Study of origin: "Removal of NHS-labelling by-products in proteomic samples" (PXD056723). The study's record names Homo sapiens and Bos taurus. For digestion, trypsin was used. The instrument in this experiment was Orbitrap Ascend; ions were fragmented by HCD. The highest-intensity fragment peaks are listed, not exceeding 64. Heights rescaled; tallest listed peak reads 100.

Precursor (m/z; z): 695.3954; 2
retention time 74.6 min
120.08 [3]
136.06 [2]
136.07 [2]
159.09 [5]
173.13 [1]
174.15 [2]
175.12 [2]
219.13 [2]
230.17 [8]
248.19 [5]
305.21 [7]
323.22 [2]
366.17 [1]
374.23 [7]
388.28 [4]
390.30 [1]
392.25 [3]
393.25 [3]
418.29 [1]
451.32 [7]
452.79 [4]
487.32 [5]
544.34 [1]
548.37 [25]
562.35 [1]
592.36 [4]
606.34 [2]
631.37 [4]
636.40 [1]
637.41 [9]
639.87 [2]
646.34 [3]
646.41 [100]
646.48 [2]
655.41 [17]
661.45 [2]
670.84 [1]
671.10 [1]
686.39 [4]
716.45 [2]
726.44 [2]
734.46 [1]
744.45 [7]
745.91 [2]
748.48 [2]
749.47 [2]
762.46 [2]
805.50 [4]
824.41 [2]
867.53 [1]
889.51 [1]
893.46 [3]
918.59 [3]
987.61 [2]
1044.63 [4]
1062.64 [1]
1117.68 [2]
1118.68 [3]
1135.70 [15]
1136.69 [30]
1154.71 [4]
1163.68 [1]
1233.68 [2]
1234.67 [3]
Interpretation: [TMTpro]-S[Phospho]LGSLPK[TMTpro] - 99%
Mass error: -11.7 ppm
Bonds covered: 6 of 6
Protein: Elongin-A (ELOA, Q14241)
Position in protein: 384-390
Taxon: Homo sapiens
Explained peaks:
* 646.41 = precursor-H3PO4²⁺
* 548.37 = y2
* 451.32 = y1
* 744.45 = b5-H3PO4
* 305.21 = tag ion
* 487.32 = b2-H3PO4
* 686.39 = precursor-H2O²⁺
* 805.50 = y5
* 631.37 = b4-H3PO4
* 918.59 = y6
* 824.41 = b5-H2O
* 661.45 = y3
* 748.48 = y4
* 544.34 = b3-H3PO4